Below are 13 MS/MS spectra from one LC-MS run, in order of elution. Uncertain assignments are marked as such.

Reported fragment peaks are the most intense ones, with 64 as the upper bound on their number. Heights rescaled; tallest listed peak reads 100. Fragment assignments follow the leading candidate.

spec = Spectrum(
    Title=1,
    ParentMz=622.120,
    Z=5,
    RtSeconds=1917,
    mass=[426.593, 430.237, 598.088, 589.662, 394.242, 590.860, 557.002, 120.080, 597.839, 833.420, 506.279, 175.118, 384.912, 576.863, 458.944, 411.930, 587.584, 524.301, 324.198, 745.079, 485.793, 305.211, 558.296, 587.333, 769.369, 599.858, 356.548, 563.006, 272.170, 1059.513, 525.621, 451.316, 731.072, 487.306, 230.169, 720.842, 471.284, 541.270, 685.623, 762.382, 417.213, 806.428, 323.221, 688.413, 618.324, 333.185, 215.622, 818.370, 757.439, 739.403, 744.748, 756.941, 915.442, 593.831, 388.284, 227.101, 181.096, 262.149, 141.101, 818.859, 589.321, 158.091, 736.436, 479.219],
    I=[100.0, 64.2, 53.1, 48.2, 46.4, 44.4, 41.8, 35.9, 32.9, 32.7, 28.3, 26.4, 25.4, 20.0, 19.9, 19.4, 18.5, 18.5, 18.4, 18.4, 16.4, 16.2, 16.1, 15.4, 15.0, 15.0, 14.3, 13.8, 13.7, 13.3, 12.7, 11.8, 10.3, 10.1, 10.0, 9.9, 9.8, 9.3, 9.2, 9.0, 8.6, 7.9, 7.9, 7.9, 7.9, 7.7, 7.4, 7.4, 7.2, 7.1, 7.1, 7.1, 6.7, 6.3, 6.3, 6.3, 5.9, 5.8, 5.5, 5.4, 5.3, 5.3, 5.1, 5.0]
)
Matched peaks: 175.118 -> y1+, 272.170 -> y2+, 506.279 -> y4+, 833.420 -> y7+, 417.213 -> y7++, 1059.513 -> y9+, 485.793 -> b6++, 324.198 -> b6+++, 356.548 -> b7+++, 590.860 -> b8++, 394.242 -> b8+++, 426.593 -> b9+++, 458.944 -> b10+++, 736.436 -> b11++, 158.091 -> y1-NH3+, 720.842 -> y13-H3PO4++, 769.369 -> y14-H3PO4++, 305.211 -> cleaved tag
Ranking:
* (tmtpro)-RRPGAQPLPPPPPSQS(ph)PEPTEPHPR - 80%
* (tmtpro)-RRPGAQPLPPPPPS(ph)QSPEPTEPHPR - 20%

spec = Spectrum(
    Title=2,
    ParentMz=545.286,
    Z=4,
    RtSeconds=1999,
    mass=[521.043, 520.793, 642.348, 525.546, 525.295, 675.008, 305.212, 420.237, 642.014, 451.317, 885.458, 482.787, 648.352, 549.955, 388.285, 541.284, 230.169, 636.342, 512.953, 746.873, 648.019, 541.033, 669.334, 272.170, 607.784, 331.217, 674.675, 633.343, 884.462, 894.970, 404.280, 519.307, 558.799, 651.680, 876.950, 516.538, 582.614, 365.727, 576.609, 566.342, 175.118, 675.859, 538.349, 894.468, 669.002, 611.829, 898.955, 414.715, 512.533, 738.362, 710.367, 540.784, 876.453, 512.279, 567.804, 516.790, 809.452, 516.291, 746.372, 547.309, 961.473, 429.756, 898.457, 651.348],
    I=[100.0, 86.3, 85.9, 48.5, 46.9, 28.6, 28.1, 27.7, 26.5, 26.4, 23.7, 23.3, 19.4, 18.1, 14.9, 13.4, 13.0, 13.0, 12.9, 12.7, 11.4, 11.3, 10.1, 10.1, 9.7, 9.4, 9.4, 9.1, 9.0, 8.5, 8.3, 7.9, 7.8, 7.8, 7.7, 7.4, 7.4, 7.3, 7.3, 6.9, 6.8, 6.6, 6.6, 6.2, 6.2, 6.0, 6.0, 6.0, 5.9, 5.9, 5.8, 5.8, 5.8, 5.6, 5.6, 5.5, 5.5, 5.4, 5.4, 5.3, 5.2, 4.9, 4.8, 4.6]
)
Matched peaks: 451.317 -> y1+, 566.342 -> y2+, 482.787 -> y5++, 547.309 -> y6++, 611.829 -> y7++, 675.859 -> y8++, 404.280 -> b1+, 331.217 -> b3++, 414.715 -> b4++, 607.784 -> b7++, 576.609 -> b11+++, 710.367 -> y9-H3PO4++, 365.727 -> b4-H3PO4++, 429.756 -> b5-H3PO4++, 558.799 -> b7-H3PO4++, 520.793 -> precursor-H3PO4++++, 540.784 -> precursor-H2O++++, 541.033 -> precursor-NH3++++, 305.212 -> cleaved tag, 521.043 -> precursor-H3PO4++++ M+1, 541.284 -> precursor-NH3++++ M+1
Ranking:
* (tmtpro)-VTRS(ph)QEELREDK(tmtpro) - 95%
Chemical formula: C76[13C]14H155N22[15N]4O33P
Share of listed intensity explained: 39%
Cleavages seen: 8 of 11

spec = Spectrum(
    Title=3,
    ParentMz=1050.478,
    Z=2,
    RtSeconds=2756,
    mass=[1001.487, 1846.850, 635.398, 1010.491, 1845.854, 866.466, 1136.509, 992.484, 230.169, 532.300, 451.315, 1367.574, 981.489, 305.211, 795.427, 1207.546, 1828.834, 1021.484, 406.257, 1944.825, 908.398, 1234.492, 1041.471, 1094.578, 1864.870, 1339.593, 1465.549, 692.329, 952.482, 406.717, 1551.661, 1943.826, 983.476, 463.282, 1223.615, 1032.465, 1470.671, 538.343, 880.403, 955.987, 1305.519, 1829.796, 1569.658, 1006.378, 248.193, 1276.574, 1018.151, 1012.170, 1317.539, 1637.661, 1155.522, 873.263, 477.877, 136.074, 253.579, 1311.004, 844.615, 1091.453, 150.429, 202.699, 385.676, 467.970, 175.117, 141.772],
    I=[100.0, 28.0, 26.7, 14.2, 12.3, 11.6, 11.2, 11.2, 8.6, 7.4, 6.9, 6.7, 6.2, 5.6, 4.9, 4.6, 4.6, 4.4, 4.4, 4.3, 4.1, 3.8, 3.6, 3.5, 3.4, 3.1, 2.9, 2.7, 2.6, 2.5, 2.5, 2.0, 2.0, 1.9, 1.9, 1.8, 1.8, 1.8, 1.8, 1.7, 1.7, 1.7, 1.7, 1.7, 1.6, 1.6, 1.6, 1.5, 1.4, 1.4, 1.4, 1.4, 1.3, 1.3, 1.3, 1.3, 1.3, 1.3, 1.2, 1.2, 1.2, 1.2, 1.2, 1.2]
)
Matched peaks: 451.315 -> y1+, 538.343 -> y2+, 635.398 -> y3+, 795.427 -> y4+, 866.466 -> y5+, 981.489 -> y6+, 1094.578 -> y7+, 1223.615 -> y8+, 1470.671 -> y10+, 1637.661 -> y11+, 406.257 -> b1+, 463.282 -> b2+, 1006.378 -> b6+, 1234.492 -> b8+, 1305.519 -> b9+, 1465.549 -> b10+, 532.300 -> b3-H3PO4+, 692.329 -> b4-H3PO4+, 908.398 -> b6-H3PO4+, 1021.484 -> b7-H3PO4+, 1136.509 -> b8-H3PO4+, 1207.546 -> b9-H3PO4+, 1367.574 -> b10-H3PO4+, 1551.661 -> b12-H3PO4+, 1001.487 -> precursor-H3PO4++, 1041.471 -> precursor-H2O++, 305.211 -> cleaved tag
Ranking:
* (tmtpro)-TGS(ph)C(cam)SELDAC(cam)PSK(tmtpro) - 98%
Chemical formula: C70[13C]14H141N18[15N]4O33PS2
Share of listed intensity explained: 64%
Cleavages seen: 11 of 12

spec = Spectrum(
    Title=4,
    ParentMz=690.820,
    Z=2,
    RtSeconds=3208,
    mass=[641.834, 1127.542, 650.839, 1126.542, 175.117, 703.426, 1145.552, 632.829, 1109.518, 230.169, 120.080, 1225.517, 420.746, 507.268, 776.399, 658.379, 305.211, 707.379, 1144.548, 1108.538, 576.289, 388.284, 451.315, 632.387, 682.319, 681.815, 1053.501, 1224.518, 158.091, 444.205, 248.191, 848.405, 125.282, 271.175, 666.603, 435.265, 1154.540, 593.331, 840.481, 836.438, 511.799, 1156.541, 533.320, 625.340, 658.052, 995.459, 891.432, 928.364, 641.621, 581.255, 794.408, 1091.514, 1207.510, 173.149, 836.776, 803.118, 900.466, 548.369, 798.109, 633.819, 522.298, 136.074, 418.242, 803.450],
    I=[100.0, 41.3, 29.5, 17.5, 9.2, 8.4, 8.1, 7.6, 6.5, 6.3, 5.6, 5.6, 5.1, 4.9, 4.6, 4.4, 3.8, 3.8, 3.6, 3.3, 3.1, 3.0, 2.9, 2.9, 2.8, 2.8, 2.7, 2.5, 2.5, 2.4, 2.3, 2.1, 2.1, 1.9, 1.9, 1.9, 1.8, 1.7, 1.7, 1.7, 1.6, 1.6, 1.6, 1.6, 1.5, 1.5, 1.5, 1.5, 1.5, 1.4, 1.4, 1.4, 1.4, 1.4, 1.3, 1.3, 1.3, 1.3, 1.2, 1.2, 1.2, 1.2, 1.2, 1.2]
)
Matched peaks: 175.117 -> y1+, 435.265 -> y3+, 522.298 -> y4+, 593.331 -> y5+, 707.379 -> y6+, 507.268 -> b2+, 158.091 -> y1-NH3+, 271.175 -> y2-NH3+, 418.242 -> y3-NH3+, 776.399 -> y7-H3PO4+, 891.432 -> y8-H3PO4+, 576.289 -> b3-H3PO4+, 848.405 -> b6-H3PO4+, 928.364 -> b6-H2O+, 995.459 -> b7-H3PO4+, 1108.538 -> b8-H3PO4+, 641.834 -> precursor-H3PO4++, 681.815 -> precursor-H2O++, 682.319 -> precursor-NH3++, 120.080 -> immonium F, 305.211 -> cleaved tag
Ranking:
* (tmtpro)-SDS(ph)NASFLR - 95%
Chemical formula: C49[13C]7H91N14[15N]2O22P
Share of listed intensity explained: 45%
Cleavages seen: 6 of 8

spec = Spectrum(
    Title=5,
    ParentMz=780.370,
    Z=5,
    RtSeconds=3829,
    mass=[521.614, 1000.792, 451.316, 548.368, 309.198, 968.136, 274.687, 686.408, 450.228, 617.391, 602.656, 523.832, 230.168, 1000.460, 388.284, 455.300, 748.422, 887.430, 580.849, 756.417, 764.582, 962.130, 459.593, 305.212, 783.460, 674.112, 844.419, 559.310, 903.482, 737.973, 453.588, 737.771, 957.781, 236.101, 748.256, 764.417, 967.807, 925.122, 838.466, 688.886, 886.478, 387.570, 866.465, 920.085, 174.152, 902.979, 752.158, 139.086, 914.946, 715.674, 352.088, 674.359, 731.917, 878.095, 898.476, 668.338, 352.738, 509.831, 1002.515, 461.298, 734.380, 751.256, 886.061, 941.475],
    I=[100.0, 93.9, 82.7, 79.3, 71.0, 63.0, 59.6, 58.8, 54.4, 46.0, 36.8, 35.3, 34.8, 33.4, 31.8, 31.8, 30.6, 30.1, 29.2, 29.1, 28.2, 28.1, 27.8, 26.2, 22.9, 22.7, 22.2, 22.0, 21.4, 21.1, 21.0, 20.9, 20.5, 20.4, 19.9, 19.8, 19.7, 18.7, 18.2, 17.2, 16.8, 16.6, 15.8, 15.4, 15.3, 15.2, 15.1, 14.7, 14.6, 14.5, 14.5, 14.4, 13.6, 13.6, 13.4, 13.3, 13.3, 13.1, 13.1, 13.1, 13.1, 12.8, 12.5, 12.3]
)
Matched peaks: 451.316 -> y1+, 548.368 -> y2+, 274.687 -> y2++, 450.228 -> y5++, 455.300 -> b3++, 523.832 -> b4++, 580.849 -> b5++, 387.570 -> b5+++, 688.886 -> b7++, 459.593 -> b7+++, 521.614 -> b9+++, 838.466 -> b10++, 559.310 -> b10+++, 902.979 -> b11++, 1000.460 -> b20+++, 617.391 -> y3-H3PO4+, 309.198 -> y3-H3PO4++, 352.088 -> PSS(ph) internal, 305.212 -> cleaved tag, 903.482 -> b11++ M+1, 1000.792 -> b20+++ M+1
Ranking:
* (tmtpro)-K(tmtpro)TAHNSEADLEES(ph)FNEHELEPSS(ph)PK(tmtpro) - 70%
* (tmtpro)-K(tmtpro)TAHNSEADLEESFNEHELEPS(ph)S(ph)PK(tmtpro) - 15%

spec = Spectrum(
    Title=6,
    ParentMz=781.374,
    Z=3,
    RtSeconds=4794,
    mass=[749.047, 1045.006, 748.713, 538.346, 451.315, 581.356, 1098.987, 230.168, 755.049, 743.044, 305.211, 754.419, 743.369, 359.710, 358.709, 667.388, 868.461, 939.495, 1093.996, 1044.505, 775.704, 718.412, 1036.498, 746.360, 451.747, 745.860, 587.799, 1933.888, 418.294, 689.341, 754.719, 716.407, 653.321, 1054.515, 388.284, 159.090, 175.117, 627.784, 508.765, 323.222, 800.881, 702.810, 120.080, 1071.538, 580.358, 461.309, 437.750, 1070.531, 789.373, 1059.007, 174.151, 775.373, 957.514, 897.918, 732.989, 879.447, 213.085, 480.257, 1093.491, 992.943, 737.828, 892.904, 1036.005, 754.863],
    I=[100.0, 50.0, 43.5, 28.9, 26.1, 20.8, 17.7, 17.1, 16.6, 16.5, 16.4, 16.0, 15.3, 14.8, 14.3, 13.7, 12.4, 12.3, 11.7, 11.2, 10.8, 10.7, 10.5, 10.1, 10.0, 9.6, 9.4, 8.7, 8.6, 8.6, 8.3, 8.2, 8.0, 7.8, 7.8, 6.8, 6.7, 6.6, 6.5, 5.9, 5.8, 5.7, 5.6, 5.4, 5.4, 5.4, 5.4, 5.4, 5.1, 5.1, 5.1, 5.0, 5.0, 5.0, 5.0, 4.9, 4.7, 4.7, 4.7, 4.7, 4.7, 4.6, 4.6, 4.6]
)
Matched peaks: 451.315 -> y1+, 538.346 -> y2+, 667.388 -> y3+, 754.419 -> y4+, 868.461 -> y5+, 939.495 -> y6+, 1070.531 -> y7+, 461.309 -> b1+, 737.828 -> b10++, 716.407 -> b3-H3PO4+, 358.709 -> b3-H3PO4++, 451.747 -> b4-H3PO4++, 480.257 -> b5-H3PO4++, 508.765 -> b6-H3PO4++, 587.799 -> b8-H3PO4++, 627.784 -> b8-H2O++, 653.321 -> b9-H3PO4++, 745.860 -> b11-H3PO4++, 789.373 -> b12-H3PO4++, 748.713 -> precursor-H3PO4+++, 775.373 -> precursor-H2O+++, 159.090 -> immonium W, 305.211 -> cleaved tag, 746.360 -> b11-H3PO4++ M+1, 749.047 -> precursor-H3PO4+++ M+1, 775.704 -> precursor-H2O+++ M+1, 1071.538 -> y7+ M+1
Ranking:
* (tmtpro)-RWS(ph)WGGSAMANSESK(tmtpro) - 99%
Chemical formula: C86[13C]14H155N24[15N]4O32PS
Share of listed intensity explained: 53%
Cleavages seen: 8 of 14

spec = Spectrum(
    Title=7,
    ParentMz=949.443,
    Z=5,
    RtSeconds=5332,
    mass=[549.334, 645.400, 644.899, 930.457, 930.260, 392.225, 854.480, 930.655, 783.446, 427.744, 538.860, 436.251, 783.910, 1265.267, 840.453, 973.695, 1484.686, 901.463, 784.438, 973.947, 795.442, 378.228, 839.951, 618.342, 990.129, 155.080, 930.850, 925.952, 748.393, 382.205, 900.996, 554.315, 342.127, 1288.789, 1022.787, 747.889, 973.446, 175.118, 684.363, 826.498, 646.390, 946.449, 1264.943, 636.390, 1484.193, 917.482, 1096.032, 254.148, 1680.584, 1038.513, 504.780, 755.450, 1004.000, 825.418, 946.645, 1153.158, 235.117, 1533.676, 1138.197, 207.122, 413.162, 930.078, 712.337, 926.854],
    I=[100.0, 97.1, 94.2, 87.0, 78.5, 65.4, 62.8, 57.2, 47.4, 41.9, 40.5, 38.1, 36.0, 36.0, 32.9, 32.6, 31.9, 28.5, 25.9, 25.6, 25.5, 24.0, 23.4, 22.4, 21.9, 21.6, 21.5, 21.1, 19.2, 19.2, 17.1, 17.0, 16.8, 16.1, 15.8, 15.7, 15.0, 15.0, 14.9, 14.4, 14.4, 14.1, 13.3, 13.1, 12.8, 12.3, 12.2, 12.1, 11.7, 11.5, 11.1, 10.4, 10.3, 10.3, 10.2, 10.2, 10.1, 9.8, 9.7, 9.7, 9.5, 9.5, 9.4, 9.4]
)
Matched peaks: 175.118 -> y1+, 538.860 -> y6++, 1288.789 -> y8+, 644.899 -> y8++, 795.442 -> y11++, 917.482 -> y13++, 436.251 -> b1+, 549.334 -> b2+, 646.390 -> b3+, 783.446 -> b4+, 392.225 -> b4++, 854.480 -> b5+, 427.744 -> b5++, 504.780 -> b7++, 554.315 -> b8++, 618.342 -> b9++, 747.889 -> b11++, 839.951 -> b13++, 636.390 -> y8-NH3++, 1484.193 -> y24-H3PO4++, 755.450 -> a4+, 155.080 -> PG internal, 207.122 -> PH-CO internal, 235.117 -> PH internal, 254.148 -> PGV internal, 342.127 -> PED internal, 382.205 -> PGVQ internal, 413.162 -> PEDA internal, 645.400 -> y8++ M+1, 748.393 -> b11++ M+1, 840.453 -> b13++ M+1, 1484.686 -> y24-H3PO4++ M+1
Ranking:
* (tmtpro)-MLPHAPGVQMQAIPEDAVHEDS(ph)GDEDGEDPDK(tmtpro)RISIR - 90%
Chemical formula: C185[13C]14H319N52[15N]4O71PS2
Share of listed intensity explained: 57%
Cleavages seen: 15 of 36

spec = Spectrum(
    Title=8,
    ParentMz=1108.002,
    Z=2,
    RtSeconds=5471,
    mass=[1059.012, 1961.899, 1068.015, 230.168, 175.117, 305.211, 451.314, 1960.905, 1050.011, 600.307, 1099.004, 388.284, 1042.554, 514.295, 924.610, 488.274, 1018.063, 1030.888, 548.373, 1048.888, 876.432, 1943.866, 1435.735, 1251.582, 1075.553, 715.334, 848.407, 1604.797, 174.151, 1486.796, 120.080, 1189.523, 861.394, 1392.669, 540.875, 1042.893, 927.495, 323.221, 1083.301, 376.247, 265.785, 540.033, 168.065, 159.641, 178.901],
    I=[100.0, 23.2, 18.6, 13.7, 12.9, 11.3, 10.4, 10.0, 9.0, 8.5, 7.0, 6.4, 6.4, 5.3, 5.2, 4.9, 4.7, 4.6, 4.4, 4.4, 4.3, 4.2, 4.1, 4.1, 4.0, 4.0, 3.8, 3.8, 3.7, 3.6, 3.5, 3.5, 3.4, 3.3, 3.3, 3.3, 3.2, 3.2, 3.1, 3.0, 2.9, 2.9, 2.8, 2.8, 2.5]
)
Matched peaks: 175.117 -> y1+, 600.307 -> y4+, 715.334 -> y5+, 376.247 -> b1+, 1059.012 -> precursor-H3PO4++, 305.211 -> cleaved tag
Ranking:
* (tmtpro)-AGLS(ph)EEDDSLVDVYYR - 45%
* (tmtpro)-AGLSEEDDS(ph)LVDVYYR - 45%

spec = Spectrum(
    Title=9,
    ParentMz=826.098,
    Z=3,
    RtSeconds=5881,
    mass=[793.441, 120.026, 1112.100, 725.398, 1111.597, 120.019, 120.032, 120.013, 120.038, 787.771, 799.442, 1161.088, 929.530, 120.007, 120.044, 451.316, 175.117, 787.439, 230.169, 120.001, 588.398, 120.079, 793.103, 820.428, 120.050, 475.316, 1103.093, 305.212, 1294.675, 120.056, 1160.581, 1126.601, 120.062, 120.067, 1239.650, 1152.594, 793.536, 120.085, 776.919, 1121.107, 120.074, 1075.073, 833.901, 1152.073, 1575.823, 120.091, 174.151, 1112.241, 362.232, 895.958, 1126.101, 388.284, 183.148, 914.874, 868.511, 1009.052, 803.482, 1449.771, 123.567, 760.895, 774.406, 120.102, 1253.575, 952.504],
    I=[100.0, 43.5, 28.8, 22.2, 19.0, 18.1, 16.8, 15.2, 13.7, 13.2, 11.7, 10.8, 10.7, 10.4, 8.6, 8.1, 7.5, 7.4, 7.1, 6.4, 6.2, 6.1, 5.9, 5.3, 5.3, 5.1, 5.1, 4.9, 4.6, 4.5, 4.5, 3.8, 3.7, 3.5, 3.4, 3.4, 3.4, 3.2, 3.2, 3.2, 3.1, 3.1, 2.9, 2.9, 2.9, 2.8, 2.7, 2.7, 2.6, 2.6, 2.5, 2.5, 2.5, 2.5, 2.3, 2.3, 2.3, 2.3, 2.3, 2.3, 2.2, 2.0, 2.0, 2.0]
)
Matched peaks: 175.117 -> y1+, 1239.650 -> y7+, 725.398 -> y9++, 362.232 -> b1+, 475.316 -> b2+, 588.398 -> b3+, 803.482 -> b5+, 1575.823 -> y11-H3PO4+, 895.958 -> y13-H3PO4++, 952.504 -> y14-H3PO4++, 1009.052 -> y15-H3PO4++, 929.530 -> b7-H3PO4+, 793.441 -> precursor-H3PO4+++, 820.428 -> precursor-NH3+++, 305.212 -> cleaved tag
Ranking:
* (tmtpro)-GLLSQGS(ph)PLSWEETK(tmtpro)R - 90%
Chemical formula: C94[13C]14H177N24[15N]4O35P
Share of listed intensity explained: 34%
Cleavages seen: 7 of 15

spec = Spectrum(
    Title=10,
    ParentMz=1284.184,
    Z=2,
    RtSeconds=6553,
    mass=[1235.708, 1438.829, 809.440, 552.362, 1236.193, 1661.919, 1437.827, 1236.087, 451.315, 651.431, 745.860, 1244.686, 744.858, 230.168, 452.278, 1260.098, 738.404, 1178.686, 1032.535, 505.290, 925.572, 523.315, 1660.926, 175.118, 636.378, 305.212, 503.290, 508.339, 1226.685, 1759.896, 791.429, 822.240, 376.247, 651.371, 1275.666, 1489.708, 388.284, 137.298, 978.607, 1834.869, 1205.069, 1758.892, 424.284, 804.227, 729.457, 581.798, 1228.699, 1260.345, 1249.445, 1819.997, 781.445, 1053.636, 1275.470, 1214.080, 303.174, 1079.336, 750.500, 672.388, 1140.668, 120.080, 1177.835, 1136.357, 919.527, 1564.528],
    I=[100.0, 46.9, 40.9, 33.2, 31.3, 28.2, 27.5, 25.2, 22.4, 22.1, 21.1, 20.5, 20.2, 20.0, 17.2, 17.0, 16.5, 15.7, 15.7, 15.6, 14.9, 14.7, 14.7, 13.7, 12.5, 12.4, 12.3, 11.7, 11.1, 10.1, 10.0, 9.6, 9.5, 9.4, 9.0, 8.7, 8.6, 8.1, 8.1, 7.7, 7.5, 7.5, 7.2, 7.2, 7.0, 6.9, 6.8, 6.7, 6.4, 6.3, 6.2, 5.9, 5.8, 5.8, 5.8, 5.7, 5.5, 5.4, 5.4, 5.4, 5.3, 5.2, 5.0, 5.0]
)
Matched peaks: 175.118 -> y1+, 303.174 -> y2+, 503.290 -> y4+, 729.457 -> y6+, 925.572 -> y8+, 1053.636 -> y9+, 1140.668 -> y10+, 1437.827 -> y13+, 1758.892 -> y16+, 452.278 -> b1+, 523.315 -> b2+, 651.371 -> b3+, 738.404 -> b4+, 809.440 -> b5+, 1660.926 -> y16-H3PO4+, 791.429 -> b5-H2O+, 1032.535 -> b8-H3PO4+, 424.284 -> a1+, 781.445 -> a5+, 1275.666 -> precursor-NH3++, 120.080 -> immonium F, 305.212 -> cleaved tag, 1438.829 -> y13+ M+1, 1661.919 -> y16-H3PO4+ M+1, 1759.896 -> y16+ M+1
Ranking:
* (tmtpro)-FAQSAPGS(ph)PLSSQPVLITVQR - 90%
Chemical formula: C105[13C]7H185N28[15N]2O36P
Share of listed intensity explained: 40%
Cleavages seen: 13 of 20

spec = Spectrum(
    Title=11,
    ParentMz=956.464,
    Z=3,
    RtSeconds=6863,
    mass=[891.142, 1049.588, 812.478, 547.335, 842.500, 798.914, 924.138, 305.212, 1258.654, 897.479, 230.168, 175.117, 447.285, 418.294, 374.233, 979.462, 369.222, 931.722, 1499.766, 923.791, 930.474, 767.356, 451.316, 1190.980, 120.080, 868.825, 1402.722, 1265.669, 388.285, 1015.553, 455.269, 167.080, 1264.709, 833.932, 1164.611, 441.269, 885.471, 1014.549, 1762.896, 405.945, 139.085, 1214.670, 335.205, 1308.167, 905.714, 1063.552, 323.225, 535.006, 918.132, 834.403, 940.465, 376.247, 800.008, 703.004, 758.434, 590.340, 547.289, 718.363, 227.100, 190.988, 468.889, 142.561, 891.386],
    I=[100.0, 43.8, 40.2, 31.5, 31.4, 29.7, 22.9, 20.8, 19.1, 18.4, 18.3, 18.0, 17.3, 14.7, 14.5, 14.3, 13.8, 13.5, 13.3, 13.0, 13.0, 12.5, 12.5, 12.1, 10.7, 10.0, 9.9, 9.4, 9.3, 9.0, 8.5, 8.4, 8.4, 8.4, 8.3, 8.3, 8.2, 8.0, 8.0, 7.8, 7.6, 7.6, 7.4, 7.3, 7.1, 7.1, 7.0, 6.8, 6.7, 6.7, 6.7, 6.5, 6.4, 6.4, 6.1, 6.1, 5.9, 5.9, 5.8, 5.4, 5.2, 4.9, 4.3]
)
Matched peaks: 175.117 -> y1+, 369.222 -> y3+, 1049.588 -> y9+, 1164.611 -> y10+, 1265.669 -> y11+, 1402.722 -> y12+, 1499.766 -> y13+, 798.914 -> y14++, 979.462 -> y17++, 418.294 -> b1+, 547.335 -> b2+, 1762.896 -> y16-H3PO4+, 930.474 -> y17-H3PO4++, 812.478 -> b5-H3PO4+, 923.791 -> precursor-H3PO4+++, 305.212 -> cleaved tag
Ranking:
* (tmtpro)-LEPVS(ph)PPS(ph)PPHTDPELELVPPR - 99%
Chemical formula: C117[13C]7H198N28[15N]2O43P2
Share of listed intensity explained: 36%
Cleavages seen: 11 of 21

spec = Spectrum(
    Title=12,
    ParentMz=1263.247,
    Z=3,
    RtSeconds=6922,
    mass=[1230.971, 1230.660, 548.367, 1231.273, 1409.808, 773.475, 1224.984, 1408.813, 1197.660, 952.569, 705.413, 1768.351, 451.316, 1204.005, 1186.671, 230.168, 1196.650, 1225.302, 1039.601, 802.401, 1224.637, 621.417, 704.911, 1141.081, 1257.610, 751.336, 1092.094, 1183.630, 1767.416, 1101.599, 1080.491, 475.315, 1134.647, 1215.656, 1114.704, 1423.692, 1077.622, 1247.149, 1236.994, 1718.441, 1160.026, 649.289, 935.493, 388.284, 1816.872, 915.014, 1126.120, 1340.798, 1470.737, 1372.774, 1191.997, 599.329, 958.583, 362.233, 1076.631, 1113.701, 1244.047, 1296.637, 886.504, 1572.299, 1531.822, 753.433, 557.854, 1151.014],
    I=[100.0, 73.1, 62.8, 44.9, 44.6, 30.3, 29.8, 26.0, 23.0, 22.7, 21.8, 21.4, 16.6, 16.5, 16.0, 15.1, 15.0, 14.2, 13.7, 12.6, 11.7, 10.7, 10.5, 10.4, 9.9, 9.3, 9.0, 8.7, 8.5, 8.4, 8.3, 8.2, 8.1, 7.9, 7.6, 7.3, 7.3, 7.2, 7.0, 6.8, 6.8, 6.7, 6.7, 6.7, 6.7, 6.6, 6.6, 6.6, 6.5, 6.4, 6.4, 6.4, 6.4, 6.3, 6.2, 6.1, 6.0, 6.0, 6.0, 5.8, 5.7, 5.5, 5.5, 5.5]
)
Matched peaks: 451.316 -> y1+, 621.417 -> y3+, 952.569 -> y6+, 1039.601 -> y7+, 1186.671 -> y8+, 1372.774 -> y10+, 751.336 -> b4+, 802.401 -> b9++, 1080.491 -> b14-H3PO4++
Ranking:
* (tmtpro)-SEDDSAK(tmtpro)FDS(ph)NEEDSASVFSPSFGLK(tmtpro) - 60%
* (tmtpro)-SEDDS(ph)AK(tmtpro)FDSNEEDSASVFSPSFGLK(tmtpro) - 15%
* (tmtpro)-SEDDSAK(tmtpro)FDSNEEDS(ph)ASVFSPSFGLK(tmtpro) - 10%
* another sequence or form - 15%

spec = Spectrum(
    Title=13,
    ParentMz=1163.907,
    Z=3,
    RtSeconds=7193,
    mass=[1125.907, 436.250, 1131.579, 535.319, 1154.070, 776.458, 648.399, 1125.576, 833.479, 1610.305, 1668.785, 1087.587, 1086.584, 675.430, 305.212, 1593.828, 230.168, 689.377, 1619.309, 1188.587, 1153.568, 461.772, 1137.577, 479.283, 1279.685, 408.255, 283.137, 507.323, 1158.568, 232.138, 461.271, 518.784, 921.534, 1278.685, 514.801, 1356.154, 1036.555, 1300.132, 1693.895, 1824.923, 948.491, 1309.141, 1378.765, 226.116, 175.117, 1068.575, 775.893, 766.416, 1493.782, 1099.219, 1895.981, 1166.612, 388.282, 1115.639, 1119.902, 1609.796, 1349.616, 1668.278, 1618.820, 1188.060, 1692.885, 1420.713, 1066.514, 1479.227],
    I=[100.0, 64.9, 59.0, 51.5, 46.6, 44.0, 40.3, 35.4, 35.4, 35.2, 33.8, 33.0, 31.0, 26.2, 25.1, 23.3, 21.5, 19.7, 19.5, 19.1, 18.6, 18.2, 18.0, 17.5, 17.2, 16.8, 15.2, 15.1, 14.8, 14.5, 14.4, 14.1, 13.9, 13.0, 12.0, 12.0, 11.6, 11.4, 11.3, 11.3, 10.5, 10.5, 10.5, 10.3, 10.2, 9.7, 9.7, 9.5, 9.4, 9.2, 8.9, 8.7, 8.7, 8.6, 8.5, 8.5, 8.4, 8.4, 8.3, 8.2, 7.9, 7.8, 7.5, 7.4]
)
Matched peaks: 175.117 -> y1+, 232.138 -> y2+, 921.534 -> y5+, 461.271 -> y5++, 1036.555 -> y6+, 518.784 -> y6++, 1278.685 -> y8+, 689.377 -> y9++, 1593.828 -> y11+, 1692.885 -> y12+, 1153.568 -> y18++, 436.250 -> b1+, 535.319 -> b2+, 648.399 -> b3+, 776.458 -> b4+, 833.479 -> b5+, 1086.584 -> b8-H3PO4+, 408.255 -> a1+, 507.323 -> a2+, 283.137 -> QGP internal, 305.212 -> cleaved tag, 1087.587 -> b8-H3PO4+ M+1, 1154.070 -> y18++ M+1, 1279.685 -> y8+ M+1, 1693.895 -> y12+ M+1
Ranking:
* (tmtpro)-MVIQGPSS(ph)PQGEAMVTDVLEDQK(tmtpro)EGR - 80%
* (tmtpro)-MVIQGPS(ph)SPQGEAMVTDVLEDQK(tmtpro)EGR - 20%

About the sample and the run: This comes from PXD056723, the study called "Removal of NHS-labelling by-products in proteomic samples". Species in the dataset: Homo sapiens and Bos taurus. Sample details: strain: Expi293; material: cell line tryptic peptides; treatment: pooled quench conditions; extract: phosphopeptide enriched (Zr IMAC); pooled channels: Tris, hydroxylamine, methylamine quench. Proteolytic enzyme: trypsin. Spectra were recorded on Orbitrap Ascend using HCD fragmentation.